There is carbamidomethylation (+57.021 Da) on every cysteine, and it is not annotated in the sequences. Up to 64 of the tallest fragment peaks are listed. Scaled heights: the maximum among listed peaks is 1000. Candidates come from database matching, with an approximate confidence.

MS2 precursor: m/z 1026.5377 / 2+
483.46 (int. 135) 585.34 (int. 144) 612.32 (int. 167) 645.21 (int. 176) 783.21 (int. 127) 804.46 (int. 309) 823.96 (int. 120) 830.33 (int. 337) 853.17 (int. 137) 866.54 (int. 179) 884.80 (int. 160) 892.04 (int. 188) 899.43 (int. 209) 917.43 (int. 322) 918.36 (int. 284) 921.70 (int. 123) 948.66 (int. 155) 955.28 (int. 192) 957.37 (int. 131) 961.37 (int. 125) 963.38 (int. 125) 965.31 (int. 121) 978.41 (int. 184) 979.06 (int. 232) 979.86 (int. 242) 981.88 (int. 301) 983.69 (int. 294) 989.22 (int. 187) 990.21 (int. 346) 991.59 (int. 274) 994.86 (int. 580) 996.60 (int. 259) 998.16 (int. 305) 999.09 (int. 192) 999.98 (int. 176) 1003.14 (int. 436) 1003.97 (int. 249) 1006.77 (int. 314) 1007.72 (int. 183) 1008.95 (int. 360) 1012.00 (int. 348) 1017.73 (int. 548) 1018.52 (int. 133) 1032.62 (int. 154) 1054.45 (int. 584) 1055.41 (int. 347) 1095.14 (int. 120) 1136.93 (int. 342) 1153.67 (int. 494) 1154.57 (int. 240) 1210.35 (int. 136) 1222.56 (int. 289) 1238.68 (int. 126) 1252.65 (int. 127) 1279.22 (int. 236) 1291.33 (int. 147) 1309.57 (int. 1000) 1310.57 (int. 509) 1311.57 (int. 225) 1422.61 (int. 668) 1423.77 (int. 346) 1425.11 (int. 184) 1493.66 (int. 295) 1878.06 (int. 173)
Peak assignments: y(6) = 645.21, y(8) = 830.33, y(9) = 917.43, y(10) = 1054.45, y(11) = 1153.67, y(12) = 1252.65, y(13) = 1309.57, y(14) = 1422.61, y(15) = 1493.66, b(9) = 899.43, b(12) = 1222.56, b(6)-H2O = 612.32, b(8)-NH3 = 783.21, precursor-H2O^2 = 1017.73, y(10)+i = 1055.41, y(11)+i = 1154.57, y(13)+i = 1310.57, y(14)+i = 1423.77
ID: SQMVLALGVVHSGQAAEAQR 0.99
PTMs: none
Formula: C86H146N28O28S
Mass error: +1.3 ppm
Intensity explained: 40%
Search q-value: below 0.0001
Measured neutral mass: 2051.061 Da

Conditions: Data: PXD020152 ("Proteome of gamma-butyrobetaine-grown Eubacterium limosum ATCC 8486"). Sample organism: Eubacterium limosum. Sample conditions: strain: ATCC 8486; genome: CP019962.1; material: cells; treatment: gamma-butyrobetaine as growth substrate; dose: 50 mM; medium: defined anaerobic low salt medium. The peptides come from proteins digested with trypsin. The mass spectrometer was Orbitrap Fusion. Fragment tolerance: 0.5 m/z.